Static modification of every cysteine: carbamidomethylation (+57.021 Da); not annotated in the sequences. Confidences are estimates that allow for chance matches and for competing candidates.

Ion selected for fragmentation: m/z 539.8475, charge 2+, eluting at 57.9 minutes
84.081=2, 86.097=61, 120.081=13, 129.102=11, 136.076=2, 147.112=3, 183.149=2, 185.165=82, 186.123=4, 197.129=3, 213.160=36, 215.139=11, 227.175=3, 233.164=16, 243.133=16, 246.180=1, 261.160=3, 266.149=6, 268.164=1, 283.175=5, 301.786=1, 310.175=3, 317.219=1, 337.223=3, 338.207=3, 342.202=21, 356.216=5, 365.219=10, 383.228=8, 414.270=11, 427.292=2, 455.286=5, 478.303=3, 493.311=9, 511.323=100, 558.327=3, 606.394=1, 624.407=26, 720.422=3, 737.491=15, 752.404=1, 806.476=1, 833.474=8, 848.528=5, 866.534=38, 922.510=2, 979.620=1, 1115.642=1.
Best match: VIEILPPAVK
Confidence: 0.99
Modified residues: none
Theoretical neutral mass: 1077.6798 Da
Mass error: +0.6 ppm
Cleavages seen: 9 of 9
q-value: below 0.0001
Protein: NAD(P)-binding protein (SMACR_09253, A0A8S8ZNH6)
Species: Sordaria macrospora
Order not shown by the fragments: none
Annotated peaks:
511.323,y5
185.165,a2
86.097,imm(L/I)
866.534,y8
213.160,b2
624.407,y6
342.202,b3
243.133,internal-IE
737.491,y7
215.139,internal-IE-28
414.270,y4
129.102,y1-18
365.219,internal-PPAV
266.149,internal-PPA
848.528,y8-18
356.216,internal-IEI
455.286,b4
147.112,y1
338.207,internal-IEI-18
227.175,internal-IL
427.292,a4
84.081,imm(K-17)
979.620,y9
268.164,internal-PAV
317.219,y3
246.180,y2

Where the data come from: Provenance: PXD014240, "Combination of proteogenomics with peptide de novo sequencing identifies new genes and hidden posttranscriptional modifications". The sample was sourced from Sordaria macrospora. Recorded for this sample: strain: R19027 (wild type); genotype: wild type; genome: PRJNA391581; material: mycelium; time: 7 days; medium: BMM liquid medium; method: trypsin digestion, pH 8. Proteins were digested with trypsin.